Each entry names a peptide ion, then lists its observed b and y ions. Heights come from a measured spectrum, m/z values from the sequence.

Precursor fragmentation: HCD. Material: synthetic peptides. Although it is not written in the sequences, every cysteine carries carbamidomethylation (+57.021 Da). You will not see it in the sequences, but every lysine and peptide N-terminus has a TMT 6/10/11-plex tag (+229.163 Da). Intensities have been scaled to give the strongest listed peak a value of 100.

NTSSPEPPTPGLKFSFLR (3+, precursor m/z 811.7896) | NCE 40
175.119[41%] (y1)
288.203[5%] (y2)
344.213[38%] (b1)
435.271[5%] (y3)
445.261[30%] (b2)
513.819[2%] (y6++)
522.303[7%] (y4)
532.293[45%] (b3)
570.361[2%] (y7++)
598.871[1%] (y8++)
619.325[100%] (b4)
647.398[42%] (y9++)
669.372[9%] (y5)
697.922[8%] (y10++)
746.448[21%] (y11++)
794.974[49%] (y12++)
845.420[99%] (b6)
882.998[1%] (b13++)
908.022[2%] (y14++)
942.473[3%] (b7)
951.538[1%] (y15++)
1026.630[5%] (y6)
1130.125[2%] (b17++)
1196.735[7%] (y8)
1293.788[43%] (y9)
1394.836[6%] (y10)
1491.889[17%] (y11)
1588.941[16%] (y12)
1815.037[2%] (y14)

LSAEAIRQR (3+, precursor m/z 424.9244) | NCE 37
175.119[89%] (y1)
286.685[3%] (y4++)
303.178[27%] (y2)
322.204[56%] (y5++)
343.254[10%] (b1)
386.725[3%] (y6++)
422.243[12%] (y7++)
430.286[94%] (b2)
459.279[5%] (y3)
485.798[14%] (b7++)
501.323[100%] (b3)
549.827[24%] (b8++)
572.363[4%] (y4)
630.366[90%] (b4)
643.400[14%] (y5)
701.403[37%] (b5)
772.442[9%] (y6)
814.487[7%] (b6)
843.480[8%] (y7)

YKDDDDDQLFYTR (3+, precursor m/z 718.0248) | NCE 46
175.119[92%] (y1)
276.167[19%] (y2)
375.749[6%] (b2++)
393.234[24%] (b1)
433.263[38%] (b3++)
439.230[18%] (y3)
490.776[33%] (b4++)
548.290[32%] (b5++)
586.298[21%] (y4)
605.803[44%] (b6++)
663.317[100%] (b7++)
699.382[11%] (y5)
727.346[21%] (b8++)
827.441[56%] (y6)
942.468[21%] (y7)
1057.495[13%] (y8)
1172.522[12%] (y9)
1287.549[7%] (y10)
1325.626[5%] (b7)
1402.576[4%] (y11)

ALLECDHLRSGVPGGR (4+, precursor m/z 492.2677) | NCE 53
175.119[23%] (y1)
193.611[5%] (y4++)
232.140[3%] (y2)
289.162[22%] (y3)
301.207[100%] (b1)
386.215[30%] (y4)
414.291[65%] (b2)
449.764[3%] (y9++)
518.294[4%] (y10++)
527.375[15%] (b3)
542.305[3%] (y6)
629.337[6%] (y7)
656.418[4%] (b4)
931.476[3%] (b6)

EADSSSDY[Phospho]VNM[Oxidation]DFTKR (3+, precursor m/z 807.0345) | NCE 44
175.119[57%] (y1)
266.692[37%] (y2++)
317.216[4%] (y3++)
359.213[61%] (b1)
390.750[54%] (y4++)
430.250[27%] (b2)
448.264[13%] (y5++)
532.377[7%] (y2)
545.277[100%] (b3)
632.309[30%] (b4)
633.424[5%] (y3)
719.341[16%] (b5)
780.493[20%] (y4)
806.373[11%] (b6)
895.520[6%] (y5)
921.400[81%] (b7)
1164.430[5%] (b8)
1263.498[3%] (b9)

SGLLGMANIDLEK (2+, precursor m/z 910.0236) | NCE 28
317.202[20%] (b1)
374.224[11%] (b2)
376.276[67%] (y1)
487.308[52%] (b3)
505.318[21%] (y2)
600.392[59%] (b4)
618.402[100%] (y3)
657.413[20%] (b5)
733.429[23%] (y4)
788.454[26%] (b6)
846.513[10%] (y5)
859.491[20%] (b7)
960.556[16%] (y6)
973.534[13%] (b8)
1031.593[19%] (y7)
1086.618[9%] (b9)
1162.634[5%] (y8)
1201.645[32%] (b10)
1219.655[27%] (y9)
1314.729[5%] (b11)
1332.740[12%] (y10)
1443.771[9%] (b12)

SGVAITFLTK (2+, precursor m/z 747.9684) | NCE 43
317.202[26%] (b1)
374.224[56%] (b2)
376.276[52%] (y1)
473.292[80%] (b3)
477.323[44%] (y2)
544.329[100%] (b4)
590.407[24%] (y3)
657.413[39%] (b5)
737.476[17%] (y4)
758.461[30%] (b6)
838.524[26%] (y5)
905.529[14%] (b7)
951.608[7%] (y6)
1018.613[8%] (b8)
1022.645[8%] (y7)
1119.661[3%] (b9)
1121.713[2%] (y8)
1178.735[2%] (y9)